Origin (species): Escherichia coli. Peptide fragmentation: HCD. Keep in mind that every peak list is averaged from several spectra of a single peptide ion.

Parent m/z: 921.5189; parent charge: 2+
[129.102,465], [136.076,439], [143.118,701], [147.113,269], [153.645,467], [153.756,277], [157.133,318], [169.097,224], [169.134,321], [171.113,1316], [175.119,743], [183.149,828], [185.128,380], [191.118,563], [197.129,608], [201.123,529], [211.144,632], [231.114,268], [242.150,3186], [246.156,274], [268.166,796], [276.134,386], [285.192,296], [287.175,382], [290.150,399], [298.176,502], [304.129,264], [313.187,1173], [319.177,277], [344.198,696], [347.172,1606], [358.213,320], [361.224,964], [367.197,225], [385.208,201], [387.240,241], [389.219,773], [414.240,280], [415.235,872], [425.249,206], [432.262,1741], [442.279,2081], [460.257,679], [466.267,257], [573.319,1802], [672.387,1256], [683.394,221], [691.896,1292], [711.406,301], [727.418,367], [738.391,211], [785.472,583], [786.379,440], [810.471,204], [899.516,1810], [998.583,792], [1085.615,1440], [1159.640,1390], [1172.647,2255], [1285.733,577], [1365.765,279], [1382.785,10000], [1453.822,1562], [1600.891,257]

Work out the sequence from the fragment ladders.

The precursor ion at m/z 921.5189 carries charge 2+, so its neutral mass is 1841.023 Da.

y fragments, read from the C-terminus, starting with one water and one proton (19.018):
y1 175.119: +156.101 = R
y2 246.156: +71.037 = A
y4 442.279: +196.123 = a gap consistent with P + V
y5 573.319: +131.040 = M
y6 672.387: +99.068 = V
y7 785.472: +113.085 = L/I
y8 899.516: +114.044 = N
y9 998.583: +99.067 = V
y10 1085.615: +87.032 = S
y11 1172.647: +87.032 = S
y12 1285.733: +113.086 = L/I
y13 1382.785: +97.052 = P
y14 1453.822: +71.037 = A
y15 1600.891: +147.069 = F
From the last y ion up to MH+: 241.14 = a gap consistent with L/I + Q

The b-ion series, read from the N-terminus, with a start of 1.007 (one proton):
b2 171.113: +170.106 = a gap consistent with A + V, or G + L/I
b3 242.150: +71.037 = A
b4 389.219: +147.069 = F
b5 460.257: +71.038 = A

These steps get as far as [170.106]AFAPLSSVNLVM[196.123]AR, leaving the gaps open. Read L as L or I.

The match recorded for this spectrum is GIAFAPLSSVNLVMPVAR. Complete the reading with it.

GI weighs 170.106, for the gap of 170.106.
PV weighs 196.121, for the gap of 196.123.
The whole peptide comes to 1841.023 Da, against 1841.023 measured.

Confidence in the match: 0.99
Ion assignments: {"143.118": "a2", "157.133": "int. IA-CO", "169.097": "int. AP", "169.134": "int. PV-CO", "171.113": "b2", "175.119": "y1", "183.149": "int. PL-CO", "185.128": "int. IA", "197.129": "int. PV", "201.123": "int. LS", "211.144": "int. PL", "231.114": "int. VM", "242.150": "b3", "246.156": "y2", "268.166": "int. PVA", "290.150": "int. AFA", "298.176": "int. PLS", "344.198": "int. LVM", "361.224": "a4", "385.208": "int. PLSS", "389.219": "b4", "414.240": "int. SVNL", "425.249": "y4-NH3", "432.262": "a5", "442.279": "y4", "460.257": "b5", "573.319": "y5", "672.387": "y6", "691.896": "y13++", "727.418": "y14++", "785.472": "y7", "899.516": "y8", "998.583": "y9", "1085.615": "y10", "1172.647": "y11", "1285.733": "y12", "1365.765": "y13-NH3", "1382.785": "y13", "1453.822": "y14", "1600.891": "y15"}